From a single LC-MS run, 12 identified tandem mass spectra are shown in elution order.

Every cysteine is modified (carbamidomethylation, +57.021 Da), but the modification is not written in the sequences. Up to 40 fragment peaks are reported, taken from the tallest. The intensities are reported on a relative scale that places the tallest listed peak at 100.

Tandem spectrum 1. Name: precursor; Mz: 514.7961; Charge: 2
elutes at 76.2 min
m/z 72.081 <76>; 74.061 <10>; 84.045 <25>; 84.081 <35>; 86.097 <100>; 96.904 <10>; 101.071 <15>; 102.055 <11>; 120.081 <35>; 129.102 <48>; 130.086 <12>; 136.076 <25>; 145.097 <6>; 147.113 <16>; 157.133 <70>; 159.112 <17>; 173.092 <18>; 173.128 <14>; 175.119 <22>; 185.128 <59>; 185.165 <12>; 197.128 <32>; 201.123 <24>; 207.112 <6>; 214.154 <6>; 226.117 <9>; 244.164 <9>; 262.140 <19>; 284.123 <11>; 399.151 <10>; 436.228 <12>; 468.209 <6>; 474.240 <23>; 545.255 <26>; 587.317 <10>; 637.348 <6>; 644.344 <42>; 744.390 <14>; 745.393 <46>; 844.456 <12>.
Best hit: ALVTGIANNR
Confidence: 99%
Mods: none; Molecular formula: C43H77N15O14; Mass error: +0.2 ppm; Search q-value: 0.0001; Order not fixed by the main ion series: A1-L2, A7-N9
Annotated peaks:
m/z 72.081 <76> Imm-V; 74.061 <10> Imm-T; 84.045 <25> ?; 84.081 <35> ?; 86.097 <100> Imm-L/I; 96.904 <10> ?; 101.071 <15> ?; 102.055 <11> ?; 120.081 <35> ?; 129.102 <48> ?; 130.086 <12> ?; 136.076 <25> ?; 145.097 <6> ?; 147.113 <16> ?; 157.133 <70> a2; 159.112 <17> ?; 173.092 <18> ?; 173.128 <14> internal VT-CO; 175.119 <22> y1; 185.128 <59> b2; 185.165 <12> ?; 197.128 <32> ?; 201.123 <24> internal VT; 207.112 <6> ?; 214.154 <6> ?; 226.117 <9> ?; 244.164 <9> ?; 262.140 <19> ?; 284.123 <11> ?; 399.151 <10> ?; 436.228 <12> ?; 468.209 <6> ?; 474.240 <23> y4; 545.255 <26> ?; 587.317 <10> y5; 637.348 <6> ?; 644.344 <42> y6; 744.390 <14> ?; 745.393 <46> y7; 844.456 <12> y8.

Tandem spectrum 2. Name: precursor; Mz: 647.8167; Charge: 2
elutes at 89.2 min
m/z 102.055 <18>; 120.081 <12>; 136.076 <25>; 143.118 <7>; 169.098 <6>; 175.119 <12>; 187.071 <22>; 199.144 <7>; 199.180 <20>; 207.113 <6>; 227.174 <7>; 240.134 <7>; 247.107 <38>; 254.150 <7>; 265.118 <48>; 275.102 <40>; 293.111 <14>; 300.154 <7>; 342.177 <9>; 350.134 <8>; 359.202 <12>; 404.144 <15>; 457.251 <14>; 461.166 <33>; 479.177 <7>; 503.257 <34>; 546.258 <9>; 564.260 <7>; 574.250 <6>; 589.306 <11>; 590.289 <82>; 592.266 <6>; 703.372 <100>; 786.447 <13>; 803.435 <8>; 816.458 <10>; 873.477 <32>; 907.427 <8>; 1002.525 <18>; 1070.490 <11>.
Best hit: EYEGIISGSPSR
Confidence: 99%
Mods: none; Molecular formula: C55H87N15O21; Mass error: -1.0 ppm; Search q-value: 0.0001; Order not fixed by the main ion series: E1-Y2, G8-S9, P10-S11
Annotated peaks:
m/z 102.055 <18> a1; 120.081 <12> ?; 136.076 <25> Imm-Y; 143.118 <7> ?; 169.098 <6> ?; 175.119 <12> y1; 187.071 <22> internal EG; 199.144 <7> ?; 199.180 <20> internal II-CO; 207.113 <6> ?; 227.174 <7> internal II; 240.134 <7> ?; 247.107 <38> ?; 254.150 <7> ?; 265.118 <48> a2; 275.102 <40> b2-H2O; 293.111 <14> b2; 300.154 <7> internal EGI; 342.177 <9> y3-NH3; 350.134 <8> internal YEG; 359.202 <12> y3; 404.144 <15> b3-H2O; 457.251 <14> ?; 461.166 <33> b4-H2O; 479.177 <7> b4; 503.257 <34> y5; 546.258 <9> ?; 564.260 <7> ?; 574.250 <6> b5-H2O; 589.306 <11> ?; 590.289 <82> y6; 592.266 <6> b5; 703.372 <100> y7; 786.447 <13> ?; 803.435 <8> ?; 816.458 <10> y8; 873.477 <32> y9; 907.427 <8> ?; 1002.525 <18> y10; 1070.490 <11> ?.

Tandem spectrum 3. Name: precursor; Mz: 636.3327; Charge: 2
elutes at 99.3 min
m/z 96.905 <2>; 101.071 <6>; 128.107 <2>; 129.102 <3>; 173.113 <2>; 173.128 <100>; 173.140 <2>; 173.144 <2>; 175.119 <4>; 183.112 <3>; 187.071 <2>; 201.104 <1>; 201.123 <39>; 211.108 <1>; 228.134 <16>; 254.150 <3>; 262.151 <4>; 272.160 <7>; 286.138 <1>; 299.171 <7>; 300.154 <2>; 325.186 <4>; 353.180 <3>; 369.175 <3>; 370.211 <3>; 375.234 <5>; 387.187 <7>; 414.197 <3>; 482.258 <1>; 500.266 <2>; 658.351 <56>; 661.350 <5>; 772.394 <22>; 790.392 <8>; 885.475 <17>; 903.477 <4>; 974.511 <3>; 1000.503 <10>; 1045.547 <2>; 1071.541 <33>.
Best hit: TVADLNPGEISR
Confidence: 99%
Mods: none; Molecular formula: C53H90N16O20; Mass error: -0.7 ppm; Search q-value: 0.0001; Order not fixed by the main ion series: T1-V2, P7-E9
Annotated peaks:
m/z 96.905 <2> ?; 101.071 <6> ?; 128.107 <2> ?; 129.102 <3> ?; 173.113 <2> ?; 173.128 <100> a2; 173.140 <2> ?; 173.144 <2> ?; 175.119 <4> y1; 183.112 <3> b2-H2O; 187.071 <2> internal AD; 201.104 <1> ?; 201.123 <39> b2; 211.108 <1> ?; 228.134 <16> ?; 254.150 <3> b3-H2O; 262.151 <4> y2; 272.160 <7> b3; 286.138 <1> internal VAD; 299.171 <7> ?; 300.154 <2> internal ADL; 325.186 <4> internal LNP; 353.180 <3> ?; 369.175 <3> b4-H2O; 370.211 <3> ?; 375.234 <5> y3; 387.187 <7> b4; 414.197 <3> internal ADLN; 482.258 <1> b5-H2O; 500.266 <2> b5; 658.351 <56> y6; 661.350 <5> ?; 772.394 <22> y7; 790.392 <8> ?; 885.475 <17> y8; 903.477 <4> ?; 974.511 <3> ?; 1000.503 <10> y9; 1045.547 <2> ?; 1071.541 <33> y10.
Apparently also in the isolation window: LNAAIEGTDLAGK (2+, m/z 636.84): b2 = 228.134; b3 = 299.171; b4 = 370.211; y7 = 661.350; y8 = 790.392; y9 = 903.477; y10 = 974.511; y11 = 1045.547

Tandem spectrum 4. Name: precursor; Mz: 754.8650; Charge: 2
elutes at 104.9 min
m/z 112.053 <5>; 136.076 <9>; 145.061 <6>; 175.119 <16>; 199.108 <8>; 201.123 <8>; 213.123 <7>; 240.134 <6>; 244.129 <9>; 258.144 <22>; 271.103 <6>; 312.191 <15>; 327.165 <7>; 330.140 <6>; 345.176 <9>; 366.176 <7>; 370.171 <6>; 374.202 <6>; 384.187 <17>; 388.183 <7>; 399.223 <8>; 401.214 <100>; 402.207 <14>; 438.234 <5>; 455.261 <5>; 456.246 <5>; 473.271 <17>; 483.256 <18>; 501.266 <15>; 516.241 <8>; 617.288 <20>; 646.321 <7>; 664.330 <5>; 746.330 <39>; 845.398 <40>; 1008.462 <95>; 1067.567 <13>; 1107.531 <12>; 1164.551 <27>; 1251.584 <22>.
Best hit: SGLSGVYVETDPER
Confidence: 99%
Mods: none; Molecular formula: C64H101N17O25; Mass error: -0.0 ppm; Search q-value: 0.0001; Order not fixed by the main ion series: S1-G2, P12-E13
Annotated peaks:
m/z 112.053 <5> ?; 136.076 <9> Imm-Y; 145.061 <6> b2; 175.119 <16> y1; 199.108 <8> ?; 201.123 <8> internal LS; 213.123 <7> ?; 240.134 <6> b3-H2O; 244.129 <9> internal SGV; 258.144 <22> b3; 271.103 <6> ?; 312.191 <15> ?; 327.165 <7> b4-H2O; 330.140 <6> ?; 345.176 <9> b4; 366.176 <7> ?; 370.171 <6> ?; 374.202 <6> ?; 384.187 <17> b5-H2O; 388.183 <7> ?; 399.223 <8> ?; 401.214 <100> y3; 402.207 <14> ?; 438.234 <5> ?; 455.261 <5> ?; 456.246 <5> ?; 473.271 <17> a6; 483.256 <18> b6-H2O; 501.266 <15> b6; 516.241 <8> y4; 617.288 <20> y5; 646.321 <7> b7-H2O; 664.330 <5> b7; 746.330 <39> y6; 845.398 <40> y7; 1008.462 <95> y8; 1067.567 <13> ?; 1107.531 <12> y9; 1164.551 <27> y10; 1251.584 <22> y11.

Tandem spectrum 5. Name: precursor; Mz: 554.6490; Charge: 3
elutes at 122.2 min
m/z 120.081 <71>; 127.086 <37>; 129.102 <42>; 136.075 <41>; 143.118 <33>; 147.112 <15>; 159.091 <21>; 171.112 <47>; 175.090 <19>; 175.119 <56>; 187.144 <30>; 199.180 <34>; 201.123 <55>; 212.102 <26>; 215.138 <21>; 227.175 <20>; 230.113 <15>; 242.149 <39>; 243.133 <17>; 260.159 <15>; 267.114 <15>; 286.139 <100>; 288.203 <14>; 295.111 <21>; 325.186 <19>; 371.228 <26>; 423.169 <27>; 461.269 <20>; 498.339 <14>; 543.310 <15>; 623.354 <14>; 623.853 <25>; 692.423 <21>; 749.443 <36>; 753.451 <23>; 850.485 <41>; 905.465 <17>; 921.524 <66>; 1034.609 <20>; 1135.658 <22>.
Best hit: LGDIQTIATGHGPILR
Confidence: 99%
Mods: none; Molecular formula: C73H124N22O22; Mass error: -0.5 ppm; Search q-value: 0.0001; Order not fixed by the main ion series: L1-G2, I4-Q5, H11-G12, P13-I14
Annotated peaks:
m/z 120.081 <71> ?; 127.086 <37> ?; 129.102 <42> ?; 136.075 <41> ?; 143.118 <33> a2; 147.112 <15> ?; 159.091 <21> ?; 171.112 <47> b2; 175.090 <19> ?; 175.119 <56> y1; 187.144 <30> internal TI-CO; 199.180 <34> internal IL-CO; 201.123 <55> ?; 212.102 <26> internal QT-H2O; 215.138 <21> internal TI; 227.175 <20> internal IL; 230.113 <15> internal QT; 242.149 <39> internal IQ; 243.133 <17> ?; 260.159 <15> ?; 267.114 <15> ?; 286.139 <100> b3; 288.203 <14> y2; 295.111 <21> ?; 325.186 <19> ?; 371.228 <26> ?; 423.169 <27> ?; 461.269 <20> y9++; 498.339 <14> y4; 543.310 <15> ?; 623.354 <14> y12-H2O++; 623.853 <25> y12-NH3++; 692.423 <21> y6; 749.443 <36> y7; 753.451 <23> ?; 850.485 <41> y8; 905.465 <17> ?; 921.524 <66> y9; 1034.609 <20> y10; 1135.658 <22> y11.

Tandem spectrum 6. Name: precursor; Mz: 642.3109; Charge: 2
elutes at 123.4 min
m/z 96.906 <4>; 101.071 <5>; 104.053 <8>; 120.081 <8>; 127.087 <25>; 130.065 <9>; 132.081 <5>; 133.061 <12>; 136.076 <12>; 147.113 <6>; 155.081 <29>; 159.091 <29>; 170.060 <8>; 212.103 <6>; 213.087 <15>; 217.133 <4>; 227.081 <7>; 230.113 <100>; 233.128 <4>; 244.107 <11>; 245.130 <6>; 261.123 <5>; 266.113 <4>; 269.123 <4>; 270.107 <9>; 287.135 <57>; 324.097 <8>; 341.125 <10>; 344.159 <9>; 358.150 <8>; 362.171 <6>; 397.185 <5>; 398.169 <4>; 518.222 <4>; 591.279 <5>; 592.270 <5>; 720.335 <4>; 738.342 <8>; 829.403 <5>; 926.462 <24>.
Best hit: WGNPGFTDYVK
Confidence: 90%
Mods: none; Molecular formula: C61H82N14O17; Mass error: +7.0 ppm; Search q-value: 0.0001; Order not fixed by the main ion series: W1-G2, G5-V10
Annotated peaks:
m/z 96.906 <4> ?; 101.071 <5> ?; 104.053 <8> ?; 120.081 <8> Imm-F; 127.087 <25> ?; 130.065 <9> ?; 132.081 <5> ?; 133.061 <12> ?; 136.076 <12> Imm-Y; 147.113 <6> y1; 155.081 <29> ?; 159.091 <29> Imm-W; 170.060 <8> ?; 212.103 <6> ?; 213.087 <15> ?; 217.133 <4> ?; 227.081 <7> ?; 230.113 <100> ?; 233.128 <4> ?; 244.107 <11> b2; 245.130 <6> ?; 261.123 <5> ?; 266.113 <4> ?; 269.123 <4> internal GNP; 270.107 <9> ?; 287.135 <57> ?; 324.097 <8> ?; 341.125 <10> b3-NH3; 344.159 <9> ?; 358.150 <8> b3; 362.171 <6> ?; 397.185 <5> ?; 398.169 <4> ?; 518.222 <4> internal PGFTD; 591.279 <5> ?; 592.270 <5> ?; 720.335 <4> ?; 738.342 <8> ?; 829.403 <5> y7; 926.462 <24> y8.

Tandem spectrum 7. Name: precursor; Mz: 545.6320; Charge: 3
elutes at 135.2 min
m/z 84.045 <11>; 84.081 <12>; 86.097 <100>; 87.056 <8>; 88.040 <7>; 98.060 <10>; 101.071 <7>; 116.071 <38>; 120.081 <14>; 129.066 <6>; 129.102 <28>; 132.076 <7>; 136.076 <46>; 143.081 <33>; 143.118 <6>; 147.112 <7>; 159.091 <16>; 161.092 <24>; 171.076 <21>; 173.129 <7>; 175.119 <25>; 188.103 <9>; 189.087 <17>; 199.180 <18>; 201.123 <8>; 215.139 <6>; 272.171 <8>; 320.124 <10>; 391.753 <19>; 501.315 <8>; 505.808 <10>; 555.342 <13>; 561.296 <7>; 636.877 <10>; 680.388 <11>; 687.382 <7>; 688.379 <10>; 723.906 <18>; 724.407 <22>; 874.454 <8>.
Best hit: STSSYVLDLIQRPR
Confidence: 99%
Mods: none; Molecular formula: C71H119N21O23; Mass error: -2.8 ppm; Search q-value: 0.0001; Order not fixed by the main ion series: S1-T2, L7-D8, L9-R12
Annotated peaks:
m/z 84.045 <11> Imm-Q-NH3; 84.081 <12> ?; 86.097 <100> Imm-L/I; 87.056 <8> ?; 88.040 <7> Imm-D; 98.060 <10> ?; 101.071 <7> Imm-Q; 116.071 <38> ?; 120.081 <14> ?; 129.066 <6> ?; 129.102 <28> ?; 132.076 <7> ?; 136.076 <46> Imm-Y; 143.081 <33> ?; 143.118 <6> ?; 147.112 <7> ?; 159.091 <16> ?; 161.092 <24> a2; 171.076 <21> b2-H2O; 173.129 <7> ?; 175.119 <25> y1; 188.103 <9> ?; 189.087 <17> b2; 199.180 <18> ?; 201.123 <8> ?; 215.139 <6> ?; 272.171 <8> y2; 320.124 <10> ?; 391.753 <19> y6++; 501.315 <8> ?; 505.808 <10> y8++; 555.342 <13> y9++; 561.296 <7> ?; 636.877 <10> y10++; 680.388 <11> y11++; 687.382 <7> ?; 688.379 <10> ?; 723.906 <18> y12++; 724.407 <22> y12++ M+1; 874.454 <8> ?.

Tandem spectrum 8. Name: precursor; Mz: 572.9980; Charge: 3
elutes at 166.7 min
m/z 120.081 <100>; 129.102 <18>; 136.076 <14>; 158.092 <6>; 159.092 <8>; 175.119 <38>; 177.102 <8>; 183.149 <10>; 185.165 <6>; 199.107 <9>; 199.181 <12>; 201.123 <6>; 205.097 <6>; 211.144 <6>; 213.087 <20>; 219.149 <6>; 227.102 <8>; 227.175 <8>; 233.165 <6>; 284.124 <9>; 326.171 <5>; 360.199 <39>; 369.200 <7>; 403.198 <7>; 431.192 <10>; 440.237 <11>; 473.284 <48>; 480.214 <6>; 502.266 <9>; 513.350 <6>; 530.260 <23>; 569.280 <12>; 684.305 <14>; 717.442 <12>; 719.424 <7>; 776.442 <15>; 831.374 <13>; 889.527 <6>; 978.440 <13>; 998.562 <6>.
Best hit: VKFIQPDLGFVLGQR
Confidence: 90%
Mods: none; Molecular formula: C81H129N21O20; Mass error: -0.1 ppm; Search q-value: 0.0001; Order not fixed by the main ion series: V1-D7, F10-V11, G13-Q14
Annotated peaks:
m/z 120.081 <100> Imm-F; 129.102 <18> ?; 136.076 <14> ?; 158.092 <6> y1-NH3; 159.092 <8> ?; 175.119 <38> y1; 177.102 <8> internal GF-CO; 183.149 <10> ?; 185.165 <6> ?; 199.107 <9> ?; 199.181 <12> ?; 201.123 <6> ?; 205.097 <6> internal GF; 211.144 <6> b2-NH3; 213.087 <20> internal PD; 219.149 <6> ?; 227.102 <8> ?; 227.175 <8> ?; 233.165 <6> ?; 284.124 <9> ?; 326.171 <5> internal PDL; 360.199 <39> y3; 369.200 <7> ?; 403.198 <7> ?; 431.192 <10> ?; 440.237 <11> ?; 473.284 <48> y4; 480.214 <6> ?; 502.266 <9> ?; 513.350 <6> ?; 530.260 <23> internal PDLGF; 569.280 <12> ?; 684.305 <14> ?; 717.442 <12> ?; 719.424 <7> y6; 776.442 <15> y7; 831.374 <13> ?; 889.527 <6> y8; 978.440 <13> ?; 998.562 <6> b9.

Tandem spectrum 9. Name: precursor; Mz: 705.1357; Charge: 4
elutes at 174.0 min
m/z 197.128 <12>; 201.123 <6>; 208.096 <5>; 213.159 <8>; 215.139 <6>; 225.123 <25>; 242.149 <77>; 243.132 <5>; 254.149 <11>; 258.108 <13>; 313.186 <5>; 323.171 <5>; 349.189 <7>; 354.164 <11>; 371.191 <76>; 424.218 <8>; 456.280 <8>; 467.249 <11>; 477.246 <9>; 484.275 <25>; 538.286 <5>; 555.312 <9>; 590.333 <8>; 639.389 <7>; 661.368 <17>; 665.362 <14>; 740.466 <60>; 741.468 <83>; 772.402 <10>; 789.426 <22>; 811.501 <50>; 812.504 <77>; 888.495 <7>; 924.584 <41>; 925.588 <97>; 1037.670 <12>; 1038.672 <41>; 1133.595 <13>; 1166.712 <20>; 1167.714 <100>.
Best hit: VLNGLKETYNSLGVPVGSTVQAIQAMK
Confidence: 90%
Mods: none; Molecular formula: C124H209N33O39S; Mass error: +1.1 ppm; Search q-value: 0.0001; Order not fixed by the main ion series: V1-L2, N3-V14, P15-V16, G17-T19, A25-K27
Annotated peaks:
m/z 197.128 <12> ?; 201.123 <6> ?; 208.096 <5> ?; 213.159 <8> b2; 215.139 <6> ?; 225.123 <25> ?; 242.149 <77> ?; 243.132 <5> ?; 254.149 <11> ?; 258.108 <13> ?; 313.186 <5> ?; 323.171 <5> ?; 349.189 <7> y3; 354.164 <11> ?; 371.191 <76> ?; 424.218 <8> ?; 456.280 <8> ?; 467.249 <11> ?; 477.246 <9> y4; 484.275 <25> ?; 538.286 <5> ?; 555.312 <9> ?; 590.333 <8> y5; 639.389 <7> ?; 661.368 <17> y6; 665.362 <14> y13++; 740.466 <60> ?; 741.468 <83> ?; 772.402 <10> y7-NH3; 789.426 <22> y7; 811.501 <50> ?; 812.504 <77> ?; 888.495 <7> y8; 924.584 <41> ?; 925.588 <97> ?; 1037.670 <12> ?; 1038.672 <41> ?; 1133.595 <13> y11; 1166.712 <20> ?; 1167.714 <100> ?.
Apparently also in the isolation window: LQEILAPEIIIR (2+, m/z 704.43): b2 = 242.149; b3 = 371.191; b4 = 484.275; y6 = 740.466; y7 = 811.501; y8 = 924.584; y9 = 1037.670; y10 = 1166.712

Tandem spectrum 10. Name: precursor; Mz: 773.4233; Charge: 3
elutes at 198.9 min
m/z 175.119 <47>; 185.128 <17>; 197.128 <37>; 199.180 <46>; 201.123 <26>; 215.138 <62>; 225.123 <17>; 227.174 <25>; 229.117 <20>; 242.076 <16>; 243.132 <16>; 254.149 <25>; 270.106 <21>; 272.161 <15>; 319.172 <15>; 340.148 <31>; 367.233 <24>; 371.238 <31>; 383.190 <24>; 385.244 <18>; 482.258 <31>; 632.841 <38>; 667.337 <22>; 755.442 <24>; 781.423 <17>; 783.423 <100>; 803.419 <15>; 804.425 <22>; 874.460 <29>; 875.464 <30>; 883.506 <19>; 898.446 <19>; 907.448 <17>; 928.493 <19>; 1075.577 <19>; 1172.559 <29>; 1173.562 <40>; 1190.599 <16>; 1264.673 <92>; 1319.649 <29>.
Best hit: EIDAQGLTLLPGVIDPQVHFR
Confidence: 90%
Mods: none; Molecular formula: C105H168N28O31; Mass error: +2.2 ppm; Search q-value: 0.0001; Order not fixed by the main ion series: E1-I2, D3-L10, P11-I14, P16-F20
Annotated peaks:
m/z 175.119 <47> y1; 185.128 <17> ?; 197.128 <37> ?; 199.180 <46> ?; 201.123 <26> ?; 215.138 <62> a2; 225.123 <17> b2-H2O; 227.174 <25> ?; 229.117 <20> ?; 242.076 <16> ?; 243.132 <16> b2; 254.149 <25> internal PGV; 270.106 <21> ?; 272.161 <15> internal GLT; 319.172 <15> ?; 340.148 <31> b3-H2O; 367.233 <24> internal LPGV; 371.238 <31> ?; 383.190 <24> ?; 385.244 <18> internal GLTL; 482.258 <31> internal PGVID; 632.841 <38> y11++; 667.337 <22> ?; 755.442 <24> ?; 781.423 <17> ?; 783.423 <100> y6; 803.419 <15> ?; 804.425 <22> ?; 874.460 <29> ?; 875.464 <30> ?; 883.506 <19> ?; 898.446 <19> y7; 907.448 <17> ?; 928.493 <19> ?; 1075.577 <19> ?; 1172.559 <29> ?; 1173.562 <40> ?; 1190.599 <16> ?; 1264.673 <92> y11; 1319.649 <29> ?.

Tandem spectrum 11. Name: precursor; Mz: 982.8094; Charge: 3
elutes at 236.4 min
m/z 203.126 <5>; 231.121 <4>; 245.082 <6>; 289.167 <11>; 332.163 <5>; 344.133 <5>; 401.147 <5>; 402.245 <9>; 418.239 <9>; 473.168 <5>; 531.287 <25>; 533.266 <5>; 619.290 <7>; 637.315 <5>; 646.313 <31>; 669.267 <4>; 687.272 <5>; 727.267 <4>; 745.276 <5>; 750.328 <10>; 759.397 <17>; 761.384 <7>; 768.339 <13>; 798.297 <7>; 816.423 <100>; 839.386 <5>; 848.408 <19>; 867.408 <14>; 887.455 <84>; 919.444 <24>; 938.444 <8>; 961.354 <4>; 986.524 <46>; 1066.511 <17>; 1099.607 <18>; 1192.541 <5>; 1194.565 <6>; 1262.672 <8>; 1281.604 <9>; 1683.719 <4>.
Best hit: MKLELAQFDELEAFSQFASDLDAATR
Confidence: 90%
Mods: none; Molecular formula: C130H200N32O44S; Mass error: -1.8 ppm; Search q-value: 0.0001; Order not fixed by the main ion series: M1-F14, D20-L21, A23-R26
Annotated peaks:
m/z 203.126 <5> ?; 231.121 <4> ?; 245.082 <6> ?; 289.167 <11> ?; 332.163 <5> ?; 344.133 <5> ?; 401.147 <5> ?; 402.245 <9> ?; 418.239 <9> y4; 473.168 <5> ?; 531.287 <25> ?; 533.266 <5> y5; 619.290 <7> ?; 637.315 <5> ?; 646.313 <31> ?; 669.267 <4> ?; 687.272 <5> ?; 727.267 <4> ?; 745.276 <5> ?; 750.328 <10> ?; 759.397 <17> ?; 761.384 <7> y7; 768.339 <13> ?; 798.297 <7> ?; 816.423 <100> ?; 839.386 <5> ?; 848.408 <19> y8; 867.408 <14> ?; 887.455 <84> ?; 919.444 <24> y9; 938.444 <8> ?; 961.354 <4> ?; 986.524 <46> ?; 1066.511 <17> y10; 1099.607 <18> ?; 1192.541 <5> ?; 1194.565 <6> y11; 1262.672 <8> ?; 1281.604 <9> y12; 1683.719 <4> ?.

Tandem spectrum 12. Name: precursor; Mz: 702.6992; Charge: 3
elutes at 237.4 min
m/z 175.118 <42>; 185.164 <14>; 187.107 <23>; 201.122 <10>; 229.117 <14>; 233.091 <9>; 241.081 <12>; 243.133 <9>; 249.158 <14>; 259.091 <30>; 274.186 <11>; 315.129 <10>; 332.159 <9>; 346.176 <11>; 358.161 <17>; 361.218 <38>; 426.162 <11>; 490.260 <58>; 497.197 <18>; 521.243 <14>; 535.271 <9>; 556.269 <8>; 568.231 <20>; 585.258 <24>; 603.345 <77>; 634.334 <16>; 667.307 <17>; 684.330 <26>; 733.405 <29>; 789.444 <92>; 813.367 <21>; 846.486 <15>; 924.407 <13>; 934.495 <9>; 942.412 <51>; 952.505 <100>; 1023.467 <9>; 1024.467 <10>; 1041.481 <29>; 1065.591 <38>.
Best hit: QGEQAAVEEVLYSVLESVR
Confidence: 90%
Mods: none; Molecular formula: C91H148N24O33; Mass error: +5.6 ppm; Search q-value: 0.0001; Order not fixed by the main ion series: Q1-E3, Q4-A6, S13-V14
Annotated peaks:
m/z 175.118 <42> y1; 185.164 <14> ?; 187.107 <23> internal SV; 201.122 <10> internal VE-CO; 229.117 <14> internal VE; 233.091 <9> ?; 241.081 <12> internal EE-H2O; 243.133 <9> internal LE; 249.158 <14> ?; 259.091 <30> internal EE; 274.186 <11> y2; 315.129 <10> b3; 332.159 <9> ?; 346.176 <11> ?; 358.161 <17> internal VEE; 361.218 <38> y3; 426.162 <11> b4-NH3; 490.260 <58> y4; 497.197 <18> b5-NH3; 521.243 <14> ?; 535.271 <9> ?; 556.269 <8> ?; 568.231 <20> b6-NH3; 585.258 <24> b6; 603.345 <77> y5; 634.334 <16> ?; 667.307 <17> b7-NH3; 684.330 <26> b7; 733.405 <29> ?; 789.444 <92> y7; 813.367 <21> b8; 846.486 <15> ?; 924.407 <13> b9-H2O; 934.495 <9> y8-H2O; 942.412 <51> b9; 952.505 <100> y8; 1023.467 <9> b10-H2O; 1024.467 <10> b10-H2O M+1; 1041.481 <29> b10; 1065.591 <38> y9.

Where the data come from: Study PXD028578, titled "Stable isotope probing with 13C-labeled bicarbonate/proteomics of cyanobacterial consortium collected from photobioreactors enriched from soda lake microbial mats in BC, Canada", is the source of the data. Stable isotope probing with 13C-bicarbonate combined with metaproteomics was used to follow carbon transfer from the cyanobacterium Candidatus Phormidium alkaliphilum to heterotrophic members of an alkaliphilic soda-lake consortium. Cultures from a stirred photobioreactor received 2% 13C bicarbonate under a 16:8 h light:dark cycle. Samples were taken initially and at the end of each day and night over two days. Peptides were generated by digestion with trypsin. Precursors were fragmented using HCD; instrument: Q Exactive.